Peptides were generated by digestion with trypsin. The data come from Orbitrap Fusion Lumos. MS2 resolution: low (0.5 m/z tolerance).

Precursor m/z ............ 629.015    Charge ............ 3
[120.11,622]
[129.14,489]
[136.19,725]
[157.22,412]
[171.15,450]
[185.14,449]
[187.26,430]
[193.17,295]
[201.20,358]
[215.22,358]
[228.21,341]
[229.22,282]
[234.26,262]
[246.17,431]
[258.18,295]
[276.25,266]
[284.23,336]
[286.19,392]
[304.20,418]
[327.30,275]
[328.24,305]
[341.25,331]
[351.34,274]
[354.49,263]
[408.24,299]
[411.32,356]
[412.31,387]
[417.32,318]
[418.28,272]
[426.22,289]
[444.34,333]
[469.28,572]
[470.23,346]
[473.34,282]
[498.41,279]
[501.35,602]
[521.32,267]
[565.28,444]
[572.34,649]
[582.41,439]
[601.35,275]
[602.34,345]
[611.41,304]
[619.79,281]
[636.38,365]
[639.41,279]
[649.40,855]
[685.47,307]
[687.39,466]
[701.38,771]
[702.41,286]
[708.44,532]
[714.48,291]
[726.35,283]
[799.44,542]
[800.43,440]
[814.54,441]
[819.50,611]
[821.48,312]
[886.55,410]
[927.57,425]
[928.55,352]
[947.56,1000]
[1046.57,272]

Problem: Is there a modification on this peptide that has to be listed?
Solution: Yes, modified as follows: an acetaldehyde adduct on the N-terminus.

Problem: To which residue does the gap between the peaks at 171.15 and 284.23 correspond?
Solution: A residue mass of 113.08, that of leucine or isoleucine (L/I), matches the observed gap of 113.08.

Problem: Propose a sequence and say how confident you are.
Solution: [Delta:H(2)C(2)]-SGIGAGIGSLVGAGIGALSSSK
P(correct): 0.90

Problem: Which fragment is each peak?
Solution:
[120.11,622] unknown
[129.14,489] y_1-H2O
[136.19,725] unknown
[157.22,412] unknown
[171.15,450] b_2
[185.14,449] unknown
[187.26,430] unknown
[193.17,295] unknown
[201.20,358] unknown
[215.22,358] unknown
[228.21,341] unknown
[229.22,282] unknown
[234.26,262] y_2
[246.17,431] unknown
[258.18,295] unknown
[276.25,266] unknown
[284.23,336] b_3
[286.19,392] unknown
[304.20,418] unknown
[327.30,275] unknown
[328.24,305] unknown
[341.25,331] b_4
[351.34,274] unknown
[354.49,263] unknown
[408.24,299] y_4
[411.32,356] unknown
[412.31,387] b_5
[417.32,318] unknown
[418.28,272] unknown
[426.22,289] unknown
[444.34,333] unknown
[469.28,572] b_6
[470.23,346] unknown
[473.34,282] unknown
[498.41,279] b_12²⁺
[501.35,602] unknown
[521.32,267] y_5
[565.28,444] unknown
[572.34,649] unknown
[582.41,439] b_7
[601.35,275] unknown
[602.34,345] unknown
[611.41,304] unknown
[619.79,281] unknown
[636.38,365] unknown
[639.41,279] b_8
[649.40,855] y_7
[685.47,307] unknown
[687.39,466] unknown
[701.38,771] unknown
[702.41,286] unknown
[708.44,532] unknown
[714.48,291] unknown
[726.35,283] b_9
[799.44,542] unknown
[800.43,440] unknown
[814.54,441] unknown
[819.50,611] y_9
[821.48,312] b_10-H2O
[886.55,410] y_21²⁺
[927.57,425] unknown
[928.55,352] unknown
[947.56,1000] y_11
[1046.57,272] y_12

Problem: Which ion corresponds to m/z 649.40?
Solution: m/z 649.40, ion y_7, the last 7 residues (GALSSSK), charge 1+.